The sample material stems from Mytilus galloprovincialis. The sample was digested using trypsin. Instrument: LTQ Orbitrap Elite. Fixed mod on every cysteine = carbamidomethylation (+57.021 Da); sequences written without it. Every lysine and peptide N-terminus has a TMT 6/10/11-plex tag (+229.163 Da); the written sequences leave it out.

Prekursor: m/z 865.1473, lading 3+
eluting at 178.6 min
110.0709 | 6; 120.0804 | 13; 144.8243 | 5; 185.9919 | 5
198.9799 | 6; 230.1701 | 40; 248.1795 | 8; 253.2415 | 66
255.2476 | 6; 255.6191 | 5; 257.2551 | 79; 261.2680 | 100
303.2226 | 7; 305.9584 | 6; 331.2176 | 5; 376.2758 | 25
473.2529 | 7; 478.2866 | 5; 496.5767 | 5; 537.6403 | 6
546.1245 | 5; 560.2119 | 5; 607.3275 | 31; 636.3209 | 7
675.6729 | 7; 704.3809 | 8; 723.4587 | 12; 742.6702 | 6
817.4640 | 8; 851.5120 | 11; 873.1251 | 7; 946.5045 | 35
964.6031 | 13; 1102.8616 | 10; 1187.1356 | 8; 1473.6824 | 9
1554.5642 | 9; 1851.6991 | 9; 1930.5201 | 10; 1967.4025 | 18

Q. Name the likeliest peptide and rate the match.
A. TFEPLEPVRDTDIQSFLK [0.99]

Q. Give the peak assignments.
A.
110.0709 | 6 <n/a>; 120.0804 | 13 <imm(F)>; 144.8243 | 5 <n/a>; 185.9919 | 5 <n/a>
198.9799 | 6 <n/a>; 230.1701 | 40 <whole tag>; 248.1795 | 8 <n/a>; 253.2415 | 66 <n/a>
255.2476 | 6 <n/a>; 255.6191 | 5 <n/a>; 257.2551 | 79 <n/a>; 261.2680 | 100 <n/a>
303.2226 | 7 <a1+>; 305.9584 | 6 <n/a>; 331.2176 | 5 <b1+>; 376.2758 | 25 <y1+>
473.2529 | 7 <n/a>; 478.2866 | 5 <b2+>; 496.5767 | 5 <n/a>; 537.6403 | 6 <n/a>
546.1245 | 5 <n/a>; 560.2119 | 5 <n/a>; 607.3275 | 31 <b3+>; 636.3209 | 7 <n/a>
675.6729 | 7 <n/a>; 704.3809 | 8 <b4+>; 723.4587 | 12 <y4+>; 742.6702 | 6 <n/a>
817.4640 | 8 <b5+>; 851.5120 | 11 <y5+>; 873.1251 | 7 <n/a>; 946.5045 | 35 <b6+>
964.6031 | 13 <y6+>; 1102.8616 | 10 <n/a>; 1187.1356 | 8 <n/a>; 1473.6824 | 9 <n/a>
1554.5642 | 9 <n/a>; 1851.6991 | 9 <n/a>; 1930.5201 | 10 <n/a>; 1967.4025 | 18 <n/a>

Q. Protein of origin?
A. Nuclear pore complex protein Nup93 (MGAL_10B032005, A0A8B6HF92), residues 89 to 106.

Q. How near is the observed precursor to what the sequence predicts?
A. Theoretical m/z = 865.1474, thus error = -0.2 ppm.

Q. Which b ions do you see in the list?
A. b1, b2, b3, b4, b5 and b6.

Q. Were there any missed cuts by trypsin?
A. 1 missed: after R9.